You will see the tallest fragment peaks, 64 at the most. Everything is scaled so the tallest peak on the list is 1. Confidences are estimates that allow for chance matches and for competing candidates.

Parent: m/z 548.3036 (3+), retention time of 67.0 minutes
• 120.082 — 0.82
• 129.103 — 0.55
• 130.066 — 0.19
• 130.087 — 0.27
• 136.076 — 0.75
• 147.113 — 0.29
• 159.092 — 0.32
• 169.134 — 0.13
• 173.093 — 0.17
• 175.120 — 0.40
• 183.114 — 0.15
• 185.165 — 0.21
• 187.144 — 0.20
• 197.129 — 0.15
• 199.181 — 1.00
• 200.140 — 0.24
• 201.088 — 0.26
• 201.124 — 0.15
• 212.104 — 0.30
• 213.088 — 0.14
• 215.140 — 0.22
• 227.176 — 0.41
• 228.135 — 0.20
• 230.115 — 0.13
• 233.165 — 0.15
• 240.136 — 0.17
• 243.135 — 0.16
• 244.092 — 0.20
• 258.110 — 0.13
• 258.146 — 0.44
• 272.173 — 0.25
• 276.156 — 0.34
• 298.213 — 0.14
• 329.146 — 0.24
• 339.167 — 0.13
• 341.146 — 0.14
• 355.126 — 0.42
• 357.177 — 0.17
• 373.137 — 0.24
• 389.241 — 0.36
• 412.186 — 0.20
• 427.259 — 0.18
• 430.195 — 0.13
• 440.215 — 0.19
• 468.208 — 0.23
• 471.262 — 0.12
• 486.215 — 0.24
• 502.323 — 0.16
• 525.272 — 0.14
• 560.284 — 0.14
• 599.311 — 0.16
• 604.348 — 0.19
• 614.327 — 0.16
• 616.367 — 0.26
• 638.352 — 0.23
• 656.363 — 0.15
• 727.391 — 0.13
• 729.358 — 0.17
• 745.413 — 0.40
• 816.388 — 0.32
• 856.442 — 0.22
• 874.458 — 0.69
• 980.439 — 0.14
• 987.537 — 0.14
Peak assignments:
| m/z | ion |
|---|---|
| 147.113 | y1 |
| 276.156 | y2 |
| 389.241 | y3 |
| 502.323 | y4 |
| 616.367 | y5 |
| 745.413 | y6 |
| 874.458 | y7 |
| 987.537 | y8 |
| 227.176 | b2 |
| 298.213 | b3 |
| 427.259 | b4 |
| 656.363 | b6 |
| 129.103 | y1-H2O |
| 130.087 | y1-NH3 |
| 258.146 | y2-H2O |
| 856.442 | y7-H2O |
| 638.352 | b6-H2O |
| 199.181 | a2 |
| 329.146 | internal AEQ |
| 339.167 | internal ENL-H2O |
| 355.126 | internal Q[+0.9840]EN-H2O |
| 357.177 | internal ENL |
| 373.137 | internal Q[+0.9840]EN |
| 430.195 | internal AEQT |
Top hit: LIAEQTLQ[+0.9840]ENLIEK (0.99)
Molecular formula: C72H123N17O26 | Calculated monoisotopic mass: 1641.8825 Da | Share of listed intensity explained: 46% | Cleavages seen: 11 of 13 | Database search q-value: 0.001 | Protein: Telomere-associated protein RIF1 (RIF1, Q5UIP0) | Taxon: Homo sapiens

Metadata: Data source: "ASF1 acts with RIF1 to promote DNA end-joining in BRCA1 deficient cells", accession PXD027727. Sample organism: Homo sapiens. The sample: strain: HEK293T; material: cells; genotype: SFB tag knock-in at endogenous RIF1 N-terminus; treatment: bait: SFB-RIF1; extract: chromatin fraction, tandem affinity purification. The protease here was trypsin. Data were collected with HCD fragmentation on Q Exactive HF.